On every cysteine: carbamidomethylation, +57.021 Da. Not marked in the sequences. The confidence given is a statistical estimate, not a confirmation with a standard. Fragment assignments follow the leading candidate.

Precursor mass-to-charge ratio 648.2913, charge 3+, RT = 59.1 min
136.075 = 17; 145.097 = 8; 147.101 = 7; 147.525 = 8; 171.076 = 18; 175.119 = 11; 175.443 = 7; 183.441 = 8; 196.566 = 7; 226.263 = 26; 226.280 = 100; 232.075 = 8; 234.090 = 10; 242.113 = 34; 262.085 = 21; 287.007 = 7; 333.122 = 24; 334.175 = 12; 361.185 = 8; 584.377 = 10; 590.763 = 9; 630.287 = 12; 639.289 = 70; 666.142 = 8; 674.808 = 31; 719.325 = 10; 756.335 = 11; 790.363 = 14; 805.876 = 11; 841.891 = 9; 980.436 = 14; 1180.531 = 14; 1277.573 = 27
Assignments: 136.08: imm Y | 175.12: y1 | 232.08: int. CA | 234.09: a2 | 262.09: b2 | 333.12: b3 | 334.18: int. AVY | 361.19: y3 | 590.76: y10++ | 630.29: y11-H2O++ | 639.29: y11++ | 674.81: y12++ | 719.33: y6 | 756.34: y13++ | 790.36: y7 | 805.88: y14++ | 980.44: y8 | 1180.53: y10 | 1277.57: y11
Top hit: TCAVYAPAEW[Trp->Kynurenin]ADKDADR
Match probability: 0.90
PTMs: oxidation to kynurenine on W10; Elemental formula: C82H123N23O30S; Precursor error: -0.3 ppm; Explained intensity: 57%; Protein match: 1,4-alpha-glucan branching enzyme (CHLRE_10g444700v5, A0A2K3DAR1); Residues: 833-849; Species: Chlamydomonas reinhardtii; Observed mass: 1941.852 Da; Stretches of unproven order: T1-C2, A8-E9, D12-D14, A15-D16

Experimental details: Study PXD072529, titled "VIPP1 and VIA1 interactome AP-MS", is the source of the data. The study's record names Synechocystis sp. PCC 6803 and Chlamydomonas reinhardtii. The sample: extract: co-immunoprecipitation eluate, in-gel trypsin digest. Cleaved with trypsin. Fragmentation | HCD.